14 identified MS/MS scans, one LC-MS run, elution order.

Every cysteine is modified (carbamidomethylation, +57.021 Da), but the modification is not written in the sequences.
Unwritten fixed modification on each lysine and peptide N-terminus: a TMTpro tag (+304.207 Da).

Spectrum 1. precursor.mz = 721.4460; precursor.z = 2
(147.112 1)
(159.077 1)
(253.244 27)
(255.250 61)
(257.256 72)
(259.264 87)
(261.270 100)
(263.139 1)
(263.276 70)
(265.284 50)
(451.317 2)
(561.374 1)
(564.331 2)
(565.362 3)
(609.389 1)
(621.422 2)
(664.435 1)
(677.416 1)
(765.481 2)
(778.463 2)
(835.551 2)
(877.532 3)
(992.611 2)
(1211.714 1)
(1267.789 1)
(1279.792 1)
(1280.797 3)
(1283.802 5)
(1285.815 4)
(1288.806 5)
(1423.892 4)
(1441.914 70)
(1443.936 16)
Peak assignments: y1 +K at 451.317, y3 +GG at 565.362, y4 +V at 664.435, y5 +T at 765.481, b3 +TSA at 564.331, b4 +L at 677.416, b5 +T at 778.463, b6 +V at 877.532
Best candidate: TSALTVGGK
Reliability: highly likely
PTMs: only the fixed ones
Bond coverage: 5 of 8

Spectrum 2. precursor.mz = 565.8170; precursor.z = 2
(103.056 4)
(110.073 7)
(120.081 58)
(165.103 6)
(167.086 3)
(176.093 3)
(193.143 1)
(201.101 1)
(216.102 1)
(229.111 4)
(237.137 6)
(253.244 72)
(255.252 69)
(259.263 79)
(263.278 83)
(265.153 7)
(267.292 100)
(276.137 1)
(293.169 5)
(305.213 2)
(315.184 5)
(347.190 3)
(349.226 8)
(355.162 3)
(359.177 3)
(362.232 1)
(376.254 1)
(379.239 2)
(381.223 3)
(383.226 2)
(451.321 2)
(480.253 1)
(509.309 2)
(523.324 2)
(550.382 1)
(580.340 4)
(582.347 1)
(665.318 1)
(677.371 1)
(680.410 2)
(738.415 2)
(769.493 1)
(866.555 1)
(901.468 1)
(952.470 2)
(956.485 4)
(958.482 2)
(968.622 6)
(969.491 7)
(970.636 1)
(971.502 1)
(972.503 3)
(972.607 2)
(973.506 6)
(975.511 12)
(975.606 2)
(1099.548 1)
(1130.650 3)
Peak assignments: y4 at 480.253, b1 +A at 376.254, b2 +F at 523.324, b4 +QS at 738.415, imm. F at 120.081, intact tag at 305.213
Best candidate: AFQSAFR
Reliability: highly likely
PTMs: only the fixed ones
Bond coverage: 4 of 6
Organism: Cricetulus griseus

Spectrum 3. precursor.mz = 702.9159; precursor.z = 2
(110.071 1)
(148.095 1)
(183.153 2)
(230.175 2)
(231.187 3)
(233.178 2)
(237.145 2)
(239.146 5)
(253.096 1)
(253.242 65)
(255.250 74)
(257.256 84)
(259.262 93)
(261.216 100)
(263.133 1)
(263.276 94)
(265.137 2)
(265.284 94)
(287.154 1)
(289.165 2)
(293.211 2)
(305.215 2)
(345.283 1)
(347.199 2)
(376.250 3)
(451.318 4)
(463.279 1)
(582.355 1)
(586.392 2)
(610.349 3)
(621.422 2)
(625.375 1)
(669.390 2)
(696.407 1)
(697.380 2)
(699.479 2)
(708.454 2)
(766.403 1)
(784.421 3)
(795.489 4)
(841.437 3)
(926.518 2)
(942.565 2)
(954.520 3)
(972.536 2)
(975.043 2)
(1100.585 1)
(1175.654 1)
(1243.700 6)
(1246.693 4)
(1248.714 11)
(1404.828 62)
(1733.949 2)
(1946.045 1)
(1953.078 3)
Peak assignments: y1 +K at 451.318, y3 +GL at 621.422, y4 +S at 708.454, y5 +S at 795.489, y6 +F at 942.565, b2 +GT at 463.279, b3 +F at 610.349, b4 +S at 697.380, b5 +S at 784.421, b6 +G at 841.437, b7 +L at 954.520, b5-H2O at 766.403, a3 at 582.355, a4 at 669.390, a7 at 926.518, precursor at 1404.828, intact tag at 305.215
Best candidate: GTFSSGLK
Reliability: highly likely
PTMs: only the fixed ones
Bond coverage: 6 of 7

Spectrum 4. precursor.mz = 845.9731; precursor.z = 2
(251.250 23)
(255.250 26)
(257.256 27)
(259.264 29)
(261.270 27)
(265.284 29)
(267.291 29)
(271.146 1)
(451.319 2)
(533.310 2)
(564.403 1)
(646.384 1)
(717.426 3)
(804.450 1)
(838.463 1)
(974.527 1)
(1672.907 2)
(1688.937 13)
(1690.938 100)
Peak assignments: y1 +K at 451.319, y2 +L at 564.403, y5 +SCY at 974.527, b3 +NNL at 646.384, b4 +A at 717.426, b5 +S at 804.450, precursor at 1690.938
Best candidate: NNLASCYLK
Reliability: highly likely
PTMs: only the fixed ones
Bond coverage: 5 of 8

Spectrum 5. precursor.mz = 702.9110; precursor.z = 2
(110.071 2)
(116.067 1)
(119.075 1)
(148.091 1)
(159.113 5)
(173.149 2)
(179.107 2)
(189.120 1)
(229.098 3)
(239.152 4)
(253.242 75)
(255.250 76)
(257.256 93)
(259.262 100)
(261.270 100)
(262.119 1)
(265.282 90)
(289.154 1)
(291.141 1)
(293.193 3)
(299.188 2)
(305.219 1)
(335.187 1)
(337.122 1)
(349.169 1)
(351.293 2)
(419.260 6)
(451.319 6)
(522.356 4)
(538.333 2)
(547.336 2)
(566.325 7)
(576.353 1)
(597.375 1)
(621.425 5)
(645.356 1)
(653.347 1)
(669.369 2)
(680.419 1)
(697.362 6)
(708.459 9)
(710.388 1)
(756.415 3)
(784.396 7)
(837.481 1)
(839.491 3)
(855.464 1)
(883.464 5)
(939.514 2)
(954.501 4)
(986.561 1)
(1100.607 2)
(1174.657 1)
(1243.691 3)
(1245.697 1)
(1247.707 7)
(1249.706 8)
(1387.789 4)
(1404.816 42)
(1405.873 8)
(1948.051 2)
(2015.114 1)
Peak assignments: y1 +K at 451.319, y2 +A at 522.356, y3 +V at 621.425, y4 +S at 708.459, y5 +M at 839.491, y6 +F at 986.561, b1 +N at 419.260, b2 +F at 566.325, b3 +M at 697.362, b4 +S at 784.396, b5 +V at 883.464, b6 +A at 954.501, a2 at 538.333, a3 at 669.369, a5 at 855.464, precursor at 1404.816
Best candidate: NFMSVAK
Reliability: highly likely
PTMs: only the fixed ones
Bond coverage: 6 of 6

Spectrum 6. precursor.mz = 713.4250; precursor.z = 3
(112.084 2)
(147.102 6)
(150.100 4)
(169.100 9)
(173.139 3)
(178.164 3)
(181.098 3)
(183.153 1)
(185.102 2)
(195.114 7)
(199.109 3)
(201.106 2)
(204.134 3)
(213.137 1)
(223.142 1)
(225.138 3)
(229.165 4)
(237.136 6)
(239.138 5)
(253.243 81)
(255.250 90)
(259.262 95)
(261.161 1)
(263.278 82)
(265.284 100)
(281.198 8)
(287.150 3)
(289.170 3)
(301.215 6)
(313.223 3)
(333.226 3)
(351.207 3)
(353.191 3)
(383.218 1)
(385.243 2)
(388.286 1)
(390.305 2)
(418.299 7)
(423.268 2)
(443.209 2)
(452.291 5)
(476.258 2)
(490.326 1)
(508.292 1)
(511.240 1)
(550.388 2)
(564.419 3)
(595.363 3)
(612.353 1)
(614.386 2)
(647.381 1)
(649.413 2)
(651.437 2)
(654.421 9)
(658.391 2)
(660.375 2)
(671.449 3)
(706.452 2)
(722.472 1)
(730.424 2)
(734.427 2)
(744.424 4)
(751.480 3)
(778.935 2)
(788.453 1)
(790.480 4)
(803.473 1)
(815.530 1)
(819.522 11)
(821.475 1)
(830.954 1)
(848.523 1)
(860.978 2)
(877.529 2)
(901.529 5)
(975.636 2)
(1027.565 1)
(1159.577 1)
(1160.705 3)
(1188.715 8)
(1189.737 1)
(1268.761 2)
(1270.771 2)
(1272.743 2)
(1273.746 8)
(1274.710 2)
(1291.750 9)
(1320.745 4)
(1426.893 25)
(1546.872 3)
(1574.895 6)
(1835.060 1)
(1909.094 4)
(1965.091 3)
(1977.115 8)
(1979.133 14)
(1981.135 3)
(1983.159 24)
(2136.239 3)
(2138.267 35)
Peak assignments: y3 +SLK at 651.437, y4 +A at 722.472, y5 +P at 819.522, y11(2+) at 734.427, y13(2+) +PR at 860.978, b1 +L at 418.299, b3 +PR at 671.449, b8 at 1188.715, b9(2+) +M at 660.375, b11(2+) +PA at 744.424, b12 +S at 1574.895, y12-H2O(2+) at 803.473, b3-NH3 at 654.421, b4-NH3 at 751.480, b5-NH3 at 848.523, b12-H2O(2+) at 778.935, a1 at 390.305, a8 at 1160.705, a12 at 1546.872, precursor at 2138.267
Best candidate: LPRPPPPEMPASLK
Reliability: highly likely
PTMs: only the fixed ones
Bond coverage: 7 of 13

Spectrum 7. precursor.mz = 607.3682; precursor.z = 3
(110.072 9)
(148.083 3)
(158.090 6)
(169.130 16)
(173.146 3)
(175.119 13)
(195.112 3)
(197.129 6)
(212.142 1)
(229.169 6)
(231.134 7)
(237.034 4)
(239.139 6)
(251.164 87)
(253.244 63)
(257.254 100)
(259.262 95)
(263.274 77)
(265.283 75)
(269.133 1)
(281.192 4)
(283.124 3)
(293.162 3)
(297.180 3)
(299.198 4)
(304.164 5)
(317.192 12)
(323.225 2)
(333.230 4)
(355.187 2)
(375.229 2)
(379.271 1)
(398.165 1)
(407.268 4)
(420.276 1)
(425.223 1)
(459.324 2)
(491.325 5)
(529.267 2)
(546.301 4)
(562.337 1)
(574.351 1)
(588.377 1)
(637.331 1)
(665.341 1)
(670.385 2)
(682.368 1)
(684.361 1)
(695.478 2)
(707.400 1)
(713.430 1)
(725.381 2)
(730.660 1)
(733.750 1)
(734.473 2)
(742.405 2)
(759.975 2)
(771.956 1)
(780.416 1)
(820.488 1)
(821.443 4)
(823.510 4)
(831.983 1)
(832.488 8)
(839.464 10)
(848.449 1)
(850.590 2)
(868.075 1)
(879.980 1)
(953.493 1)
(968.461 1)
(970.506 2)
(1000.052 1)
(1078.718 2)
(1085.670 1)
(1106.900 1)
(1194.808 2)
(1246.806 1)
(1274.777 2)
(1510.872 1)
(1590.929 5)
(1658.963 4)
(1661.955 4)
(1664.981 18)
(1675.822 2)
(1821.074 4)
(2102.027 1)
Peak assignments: y1 +R at 175.119, y2 +E at 304.164, y6 at 742.405, y7 +P at 839.464, y8 +M at 970.506, b3(2+) +LKM at 491.325, b5(2+) +PP at 588.377, y1-NH3 at 158.090, y4-NH3 at 529.267, y6-NH3 at 725.381, y7-H2O at 821.443
Best candidate: LKMPPVLEER
Reliability: highly likely
PTMs: only the fixed ones
Bond coverage: 6 of 9
Organism: Cricetulus griseus

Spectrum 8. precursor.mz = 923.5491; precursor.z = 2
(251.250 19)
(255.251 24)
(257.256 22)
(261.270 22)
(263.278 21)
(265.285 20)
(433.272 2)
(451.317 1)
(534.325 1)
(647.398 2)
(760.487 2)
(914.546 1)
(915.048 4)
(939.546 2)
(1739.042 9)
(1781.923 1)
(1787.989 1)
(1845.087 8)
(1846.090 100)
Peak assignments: y1 +K at 451.317, y6 at 939.546, b1 +Q at 433.272, b2 +T at 534.325, b3 +L at 647.398, b4 +L at 760.487, precursor-H2O(2+) at 914.546, precursor-NH3(2+) at 915.048, precursor at 1846.090
Best candidate: QTLLFSATQTK
Reliability: highly likely
PTMs: only the fixed ones
Bond coverage: 6 of 10

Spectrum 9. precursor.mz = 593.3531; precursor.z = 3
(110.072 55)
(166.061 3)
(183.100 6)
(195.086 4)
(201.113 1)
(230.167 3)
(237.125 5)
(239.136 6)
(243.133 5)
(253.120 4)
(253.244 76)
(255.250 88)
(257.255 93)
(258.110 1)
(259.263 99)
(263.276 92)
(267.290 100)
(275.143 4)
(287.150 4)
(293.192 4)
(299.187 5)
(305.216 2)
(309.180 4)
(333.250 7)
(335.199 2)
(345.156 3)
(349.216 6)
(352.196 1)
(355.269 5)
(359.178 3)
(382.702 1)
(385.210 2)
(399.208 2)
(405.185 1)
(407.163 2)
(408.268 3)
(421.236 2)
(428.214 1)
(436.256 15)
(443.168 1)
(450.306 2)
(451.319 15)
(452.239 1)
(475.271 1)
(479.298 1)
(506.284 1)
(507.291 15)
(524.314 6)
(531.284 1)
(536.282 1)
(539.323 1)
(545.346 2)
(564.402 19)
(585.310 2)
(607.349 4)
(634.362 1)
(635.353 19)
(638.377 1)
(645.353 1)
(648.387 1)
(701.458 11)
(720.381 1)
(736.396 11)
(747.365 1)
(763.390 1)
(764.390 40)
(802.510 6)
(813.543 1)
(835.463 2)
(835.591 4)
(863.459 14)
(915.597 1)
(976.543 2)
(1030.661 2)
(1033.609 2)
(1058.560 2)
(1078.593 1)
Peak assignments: y1 +K at 451.319, y2 +L at 564.402, y3 +H at 701.458, y4 +T at 802.510, y5 +L at 915.597, b1 +M at 436.256, b2 +A at 507.291, b3 +Q at 635.353, b4 +E at 764.390, b5 +V at 863.459, b6 +L at 976.543, b4-NH3 at 747.365, a2 at 479.298, a3 at 607.349, a4 at 736.396, a5 at 835.463, internal LTH at 352.196, internal AQEV at 428.214, imm. H at 110.072, intact tag at 305.216
Best candidate: MAQEVLTHLK
Reliability: almost certain
PTMs: only the fixed ones
Bond coverage: 9 of 9

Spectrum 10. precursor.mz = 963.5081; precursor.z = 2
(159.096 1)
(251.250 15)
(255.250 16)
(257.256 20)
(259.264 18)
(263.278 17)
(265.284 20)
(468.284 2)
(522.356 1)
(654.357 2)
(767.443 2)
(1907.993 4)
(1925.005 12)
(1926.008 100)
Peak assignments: y2 +AK at 522.356, b1 +Y at 468.284, b2 +W at 654.357, b3 +L at 767.443, precursor at 1926.008
Best candidate: YWLSQCFDAK
Reliability: highly likely
PTMs: only the fixed ones
Bond coverage: 4 of 9

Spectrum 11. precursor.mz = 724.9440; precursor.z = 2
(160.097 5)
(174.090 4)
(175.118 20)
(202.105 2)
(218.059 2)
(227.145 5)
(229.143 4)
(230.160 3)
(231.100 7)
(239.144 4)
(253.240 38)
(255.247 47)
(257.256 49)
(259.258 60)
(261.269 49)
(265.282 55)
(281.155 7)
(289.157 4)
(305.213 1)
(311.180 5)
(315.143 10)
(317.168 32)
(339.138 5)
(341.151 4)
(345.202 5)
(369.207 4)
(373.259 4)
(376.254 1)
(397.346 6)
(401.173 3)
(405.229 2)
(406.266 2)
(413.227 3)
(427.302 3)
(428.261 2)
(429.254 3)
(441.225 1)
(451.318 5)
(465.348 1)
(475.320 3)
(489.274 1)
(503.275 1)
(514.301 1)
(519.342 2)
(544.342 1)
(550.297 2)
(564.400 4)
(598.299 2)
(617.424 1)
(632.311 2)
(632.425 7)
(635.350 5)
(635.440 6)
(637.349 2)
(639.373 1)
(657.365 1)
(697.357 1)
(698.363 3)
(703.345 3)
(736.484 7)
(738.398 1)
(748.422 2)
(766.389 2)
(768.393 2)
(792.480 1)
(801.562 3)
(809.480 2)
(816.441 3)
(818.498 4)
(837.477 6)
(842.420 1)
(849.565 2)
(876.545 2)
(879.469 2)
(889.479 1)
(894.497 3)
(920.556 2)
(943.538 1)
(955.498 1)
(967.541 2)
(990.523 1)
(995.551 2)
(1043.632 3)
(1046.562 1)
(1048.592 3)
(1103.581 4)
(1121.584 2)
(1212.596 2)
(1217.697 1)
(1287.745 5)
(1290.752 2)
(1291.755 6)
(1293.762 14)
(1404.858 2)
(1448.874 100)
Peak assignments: y1 +R at 175.118, b2 +TL at 519.342, b3 +L at 632.425, b4 +W at 818.498, b6 +TE at 1048.592, precursor at 1448.874, intact tag at 305.213
Best candidate: TLLWTELIR
Reliability: highly likely
PTMs: only the fixed ones
Bond coverage: 5 of 8
Probable co-eluting peptide: FTNGLGTCGLLTALK/3 at m/z 725.42, with y1 at 451.318, y2 at 564.400, y3 at 635.440, y4 at 736.484, b5 at 837.477, y5 at 849.565, b6 at 894.497, b9 at 1212.596

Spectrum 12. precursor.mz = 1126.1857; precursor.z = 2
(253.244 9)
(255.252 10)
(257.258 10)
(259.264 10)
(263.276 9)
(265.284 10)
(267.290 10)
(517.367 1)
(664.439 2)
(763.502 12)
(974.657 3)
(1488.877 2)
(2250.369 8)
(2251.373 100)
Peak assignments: y6 at 974.657, y11 at 1488.877, b2 +IV at 517.367, b3 +F at 664.439, b4 +V at 763.502, precursor at 2251.373
Best candidate: IVFVPGCSIPLTIVK
Reliability: highly likely
PTMs: only the fixed ones
Bond coverage: 4 of 14

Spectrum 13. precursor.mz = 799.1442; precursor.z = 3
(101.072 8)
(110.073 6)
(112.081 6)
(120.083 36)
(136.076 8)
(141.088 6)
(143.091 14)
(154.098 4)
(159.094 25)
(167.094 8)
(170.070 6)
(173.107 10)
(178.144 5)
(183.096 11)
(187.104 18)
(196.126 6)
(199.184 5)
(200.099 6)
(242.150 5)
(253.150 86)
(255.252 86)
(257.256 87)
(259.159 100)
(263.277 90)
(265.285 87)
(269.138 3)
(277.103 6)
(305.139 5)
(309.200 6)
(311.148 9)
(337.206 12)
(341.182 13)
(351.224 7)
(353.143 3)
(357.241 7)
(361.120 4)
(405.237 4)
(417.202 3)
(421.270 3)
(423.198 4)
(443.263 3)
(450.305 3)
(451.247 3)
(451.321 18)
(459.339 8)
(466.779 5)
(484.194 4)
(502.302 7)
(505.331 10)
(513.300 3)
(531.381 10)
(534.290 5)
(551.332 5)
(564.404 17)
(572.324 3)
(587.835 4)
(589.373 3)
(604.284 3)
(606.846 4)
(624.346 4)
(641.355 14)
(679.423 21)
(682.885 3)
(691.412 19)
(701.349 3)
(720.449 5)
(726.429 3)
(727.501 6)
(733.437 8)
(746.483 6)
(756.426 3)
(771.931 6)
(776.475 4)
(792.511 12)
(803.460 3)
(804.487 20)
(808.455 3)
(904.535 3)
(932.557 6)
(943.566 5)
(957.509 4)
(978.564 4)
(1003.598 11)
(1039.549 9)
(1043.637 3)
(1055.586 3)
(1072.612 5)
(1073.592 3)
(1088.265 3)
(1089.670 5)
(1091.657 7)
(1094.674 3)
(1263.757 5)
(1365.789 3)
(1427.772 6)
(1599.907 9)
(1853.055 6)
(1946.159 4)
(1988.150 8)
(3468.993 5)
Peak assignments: y1 +K at 451.321, y2 +I at 564.404, y3 +D at 679.423, y4 +L at 792.511, y7 +GEL at 1091.657, b2 +VT at 505.331, b3 +W at 691.412, b4 +I at 804.487, b5 +Q at 932.557, b6 +A at 1003.598, b7-H2O at 1072.612, b7-NH3 at 1073.592, imm. Q at 101.072, imm. W at 159.094
Best candidate: VTWIQASTLGELLDIK
Reliability: highly likely
PTMs: only the fixed ones
Bond coverage: 10 of 15

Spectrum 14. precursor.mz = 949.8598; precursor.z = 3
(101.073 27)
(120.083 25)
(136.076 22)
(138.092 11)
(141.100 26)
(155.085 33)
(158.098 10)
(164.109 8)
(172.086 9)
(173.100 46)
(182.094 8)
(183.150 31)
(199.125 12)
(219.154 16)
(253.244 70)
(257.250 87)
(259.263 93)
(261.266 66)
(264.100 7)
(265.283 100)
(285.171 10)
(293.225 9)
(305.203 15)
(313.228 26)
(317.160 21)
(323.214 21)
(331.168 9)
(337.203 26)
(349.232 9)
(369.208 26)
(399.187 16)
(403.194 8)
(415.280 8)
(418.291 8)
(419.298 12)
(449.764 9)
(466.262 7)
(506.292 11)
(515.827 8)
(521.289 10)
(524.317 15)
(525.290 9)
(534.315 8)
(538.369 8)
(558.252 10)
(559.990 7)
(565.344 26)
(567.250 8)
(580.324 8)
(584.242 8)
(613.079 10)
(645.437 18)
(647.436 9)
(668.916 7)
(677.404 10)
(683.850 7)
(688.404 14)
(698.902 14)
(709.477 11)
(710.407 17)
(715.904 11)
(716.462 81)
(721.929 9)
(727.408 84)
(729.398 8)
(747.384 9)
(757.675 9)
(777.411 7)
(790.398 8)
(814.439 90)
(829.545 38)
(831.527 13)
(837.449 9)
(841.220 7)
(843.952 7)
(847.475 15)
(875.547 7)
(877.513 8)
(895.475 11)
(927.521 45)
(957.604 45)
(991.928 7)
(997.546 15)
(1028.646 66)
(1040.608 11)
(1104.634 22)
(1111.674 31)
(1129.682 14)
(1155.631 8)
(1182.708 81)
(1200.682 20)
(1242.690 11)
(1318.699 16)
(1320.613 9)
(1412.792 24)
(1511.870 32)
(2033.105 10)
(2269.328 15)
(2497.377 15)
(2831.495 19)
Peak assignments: y7 at 727.408, y8 +S at 814.439, y9 +L at 927.521, y10 +I at 1040.608, y11 +D at 1155.631, y12 +Y at 1318.699, b4 at 716.462, b5 +I at 829.545, b6 +Q at 957.604, b7 +A at 1028.646, b8 +T at 1129.682, b8-H2O at 1111.674, b9-H2O at 1182.708, b11-H2O at 1412.792, b12-H2O at 1511.870, internal PASPI at 466.262, imm. Y at 136.076
Best candidate: LVQAIQATAETVYDILSPASPISR
Reliability: almost certain
PTMs: only the fixed ones
Bond coverage: 11 of 23

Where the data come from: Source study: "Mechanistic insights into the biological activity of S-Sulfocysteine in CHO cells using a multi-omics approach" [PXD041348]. The sample was taken from Cricetulus griseus. The sample: run type: fraction series; strain: CHO-K1 GS; material: cells; extract: tryptic peptides, high pH reversed-phase fraction; fraction: fraction 4. Digestion protease: trypsin. What were the spectra measured on? timsTOF Pro.